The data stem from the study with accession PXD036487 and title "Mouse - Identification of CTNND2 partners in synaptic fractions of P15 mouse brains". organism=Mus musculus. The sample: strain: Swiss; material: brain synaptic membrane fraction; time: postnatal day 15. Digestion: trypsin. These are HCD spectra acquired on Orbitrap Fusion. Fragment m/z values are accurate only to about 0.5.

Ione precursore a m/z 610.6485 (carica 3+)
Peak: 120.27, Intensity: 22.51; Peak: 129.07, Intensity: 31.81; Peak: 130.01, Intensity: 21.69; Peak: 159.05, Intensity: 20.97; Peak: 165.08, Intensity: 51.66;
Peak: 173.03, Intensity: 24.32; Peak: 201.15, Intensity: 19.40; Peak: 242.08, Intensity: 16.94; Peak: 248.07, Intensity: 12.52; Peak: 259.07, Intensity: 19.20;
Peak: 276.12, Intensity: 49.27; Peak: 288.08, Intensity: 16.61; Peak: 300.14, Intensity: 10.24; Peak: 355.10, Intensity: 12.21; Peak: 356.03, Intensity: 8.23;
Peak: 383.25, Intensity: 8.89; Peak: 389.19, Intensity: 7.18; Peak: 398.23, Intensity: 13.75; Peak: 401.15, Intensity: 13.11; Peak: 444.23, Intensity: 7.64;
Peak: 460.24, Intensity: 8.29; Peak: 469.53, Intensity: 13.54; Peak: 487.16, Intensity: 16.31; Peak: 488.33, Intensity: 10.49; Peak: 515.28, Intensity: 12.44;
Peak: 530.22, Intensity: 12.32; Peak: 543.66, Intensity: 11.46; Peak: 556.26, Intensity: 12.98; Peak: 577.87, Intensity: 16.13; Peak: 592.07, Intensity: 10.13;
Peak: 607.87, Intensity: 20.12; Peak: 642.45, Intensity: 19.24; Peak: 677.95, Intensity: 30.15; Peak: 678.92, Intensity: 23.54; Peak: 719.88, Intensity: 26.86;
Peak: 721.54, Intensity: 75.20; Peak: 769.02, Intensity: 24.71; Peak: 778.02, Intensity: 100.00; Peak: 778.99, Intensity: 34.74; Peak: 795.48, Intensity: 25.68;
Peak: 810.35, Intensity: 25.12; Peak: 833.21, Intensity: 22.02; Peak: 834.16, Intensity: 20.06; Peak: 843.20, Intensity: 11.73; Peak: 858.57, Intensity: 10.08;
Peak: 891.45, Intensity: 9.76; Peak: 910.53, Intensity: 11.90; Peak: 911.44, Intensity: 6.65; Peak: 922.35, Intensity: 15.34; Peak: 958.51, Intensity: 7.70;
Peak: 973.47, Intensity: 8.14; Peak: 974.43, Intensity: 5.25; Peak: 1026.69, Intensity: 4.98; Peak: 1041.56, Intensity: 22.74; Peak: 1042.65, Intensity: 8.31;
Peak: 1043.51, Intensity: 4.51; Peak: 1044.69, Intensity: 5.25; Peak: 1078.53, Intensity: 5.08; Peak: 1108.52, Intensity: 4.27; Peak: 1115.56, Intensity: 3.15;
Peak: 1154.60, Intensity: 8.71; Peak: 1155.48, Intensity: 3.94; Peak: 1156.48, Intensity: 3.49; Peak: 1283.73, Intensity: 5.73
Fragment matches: 795.48 is y6, 910.53 is y7, 1041.56 is y8, 1154.60 is y9, 1283.73 is y10, 677.95 is y11++, 721.54 is y12++, 778.02 is y13++, 276.12 is b2, 389.19 is b3, 129.07 is y1-H2O, 769.02 is y13-H2O++, 259.07 is b2-NH3, 248.07 is a2, 398.23 is y3-H2O or y6++, 530.22 is y4 or b5-NH3, 577.87 is y9++ or b10-H2O++, 911.44 is y7 isotope, 1042.65 is y8 isotope
Sequence: FQLSAEIMDHQNRLK [confident, 99%]
Modified residues: none | Calculated mass: 1828.9254 Da | Cleavages seen: 8 of 14 | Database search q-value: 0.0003 | Source protein: FYVE and coiled-coil domain-containing protein 1 (Fyco1, Q8VDC1) | Residues: 964-978 | Precursor neutral mass: 1828.924 Da | Order not shown by the fragments: F1-Q2, H10-K15